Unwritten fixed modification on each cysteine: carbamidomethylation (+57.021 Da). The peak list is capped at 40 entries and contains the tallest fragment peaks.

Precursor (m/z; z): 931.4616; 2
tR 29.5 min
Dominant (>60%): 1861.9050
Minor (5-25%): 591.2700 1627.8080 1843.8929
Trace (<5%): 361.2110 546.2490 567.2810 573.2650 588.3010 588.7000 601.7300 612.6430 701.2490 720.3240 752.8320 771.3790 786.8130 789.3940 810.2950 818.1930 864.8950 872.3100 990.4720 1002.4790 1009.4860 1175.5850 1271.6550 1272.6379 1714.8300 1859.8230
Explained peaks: 361.21 y3 +VDK, 1271.66 y12, 1627.81 y16, 1714.83 y17 +S, 591.27 b6, 567.28 y5-H2O, 573.27 b6-H2O, 771.38 b8-H2O, 1861.91 prec
Suggested sequence: FSPTGTPTAFGNVHSVDK
ID confidence: 60%
Lower-ranked matches: another sequence or form - 40%
Measured neutral mass: 1860.909 Da

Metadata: Sample species: Flavobacterium johnsoniae. The protease used was trypsin. MS/MS acquired on timsTOF Pro.